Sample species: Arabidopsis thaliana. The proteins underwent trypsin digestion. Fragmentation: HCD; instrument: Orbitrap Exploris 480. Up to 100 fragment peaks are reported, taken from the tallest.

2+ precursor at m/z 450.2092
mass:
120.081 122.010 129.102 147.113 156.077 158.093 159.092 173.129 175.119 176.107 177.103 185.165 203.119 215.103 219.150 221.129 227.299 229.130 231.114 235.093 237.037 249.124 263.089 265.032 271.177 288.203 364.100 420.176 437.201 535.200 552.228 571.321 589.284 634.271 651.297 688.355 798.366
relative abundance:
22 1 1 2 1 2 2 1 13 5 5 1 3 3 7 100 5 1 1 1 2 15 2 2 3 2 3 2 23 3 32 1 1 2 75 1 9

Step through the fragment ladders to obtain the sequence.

The precursor ion (m/z 450.2092, charge 2+) has a neutral mass of 898.404 Da.

Take water plus a proton (19.018) as the start and read the y series from the C-terminus:
y1 175.119: +156.101 = R
y2 288.203: +113.084 = L/I
y3 437.201: +148.998 = C(+45.99)
y4 552.228: +115.027 = D
y5 651.297: +99.069 = V
y6 798.366: +147.069 = F
Subtracting the last y ion from MH+: 101.05 = T

So the match is TFVDC[+45.9877]LR, and its mass works out to 898.404 Da. Note that the steps do not separate L from I.

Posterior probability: 99%
Assigned peaks:
120.081: Imm-F
158.093: y1-NH3
175.119: y1
215.103: internal VD
221.129: a2
231.114: b2-H2O
235.093: internal C[+45.9877]L-CO
237.037: internal DC[+45.9877]-CO
249.124: b2
263.089: internal C[+45.9877]L
265.032: internal DC[+45.9877]
271.177: y2-NH3
288.203: y2
364.100: internal VDC[+45.9877]
420.176: y3-NH3
437.201: y3
535.200: y4-NH3
552.228: y4
634.271: y5-NH3
651.297: y5
798.366: y6